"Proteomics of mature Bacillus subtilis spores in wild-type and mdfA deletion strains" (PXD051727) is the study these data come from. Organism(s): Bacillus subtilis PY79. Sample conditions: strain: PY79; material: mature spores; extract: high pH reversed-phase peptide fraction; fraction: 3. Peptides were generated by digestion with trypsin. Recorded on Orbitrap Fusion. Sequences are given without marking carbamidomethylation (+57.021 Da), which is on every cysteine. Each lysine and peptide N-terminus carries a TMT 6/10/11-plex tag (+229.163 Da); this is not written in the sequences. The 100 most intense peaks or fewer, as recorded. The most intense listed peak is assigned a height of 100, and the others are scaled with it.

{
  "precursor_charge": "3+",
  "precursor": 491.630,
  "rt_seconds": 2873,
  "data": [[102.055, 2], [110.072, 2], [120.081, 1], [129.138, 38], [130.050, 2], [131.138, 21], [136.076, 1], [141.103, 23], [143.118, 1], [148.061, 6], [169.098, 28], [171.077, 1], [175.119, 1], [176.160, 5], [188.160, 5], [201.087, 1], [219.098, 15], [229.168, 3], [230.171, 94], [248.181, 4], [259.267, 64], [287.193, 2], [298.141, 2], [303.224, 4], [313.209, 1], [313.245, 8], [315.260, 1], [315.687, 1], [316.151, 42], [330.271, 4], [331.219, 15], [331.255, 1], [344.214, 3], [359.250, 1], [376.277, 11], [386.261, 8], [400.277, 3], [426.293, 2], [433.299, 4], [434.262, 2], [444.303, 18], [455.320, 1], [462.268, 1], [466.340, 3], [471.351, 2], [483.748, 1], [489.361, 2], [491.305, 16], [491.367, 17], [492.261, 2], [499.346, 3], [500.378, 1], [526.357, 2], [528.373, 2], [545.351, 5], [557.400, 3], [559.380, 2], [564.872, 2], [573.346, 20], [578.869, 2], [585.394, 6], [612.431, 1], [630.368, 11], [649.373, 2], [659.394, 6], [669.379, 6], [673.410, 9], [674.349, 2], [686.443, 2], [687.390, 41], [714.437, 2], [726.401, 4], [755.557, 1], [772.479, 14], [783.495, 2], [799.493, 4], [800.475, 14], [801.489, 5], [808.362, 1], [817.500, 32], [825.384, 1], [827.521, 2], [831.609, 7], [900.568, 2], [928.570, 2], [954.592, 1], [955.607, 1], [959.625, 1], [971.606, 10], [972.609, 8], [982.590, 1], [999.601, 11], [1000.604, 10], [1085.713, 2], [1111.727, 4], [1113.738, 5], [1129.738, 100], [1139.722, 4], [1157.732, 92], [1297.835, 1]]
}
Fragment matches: 148.06 y1+ +E, 219.10 y2+ +A, 316.15 y3+ +P, 673.41 y4+ +K, 331.22 b1+ +T, 444.30 b2+ +L, 573.35 b3+ +E, 630.37 b4+ +G, 687.39 b5+ +G, 800.48 b6+ +L, 1157.73 b7+ +K, 130.05 y1-H2O+, 201.09 y2-H2O+, 298.14 y3-H2O+, 426.29 b2-H2O+, 669.38 b5-H2O+, 1139.72 b7-H2O+, 303.22 a1+, 545.35 a3+, 659.39 a5+, 772.48 a6+, 1129.74 a7+, 526.36 internal KPA, 528.37 internal GLK, 585.39 internal GGLK, 102.06 immonium E, 230.17 cleaved tag, 129.14 reporter, 131.14 reporter
ID: TLEGGLKPAE (very high, 99%)
Theoretical neutral mass: 1471.8652 Da
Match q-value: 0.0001
Residues whose order the peaks leave open: none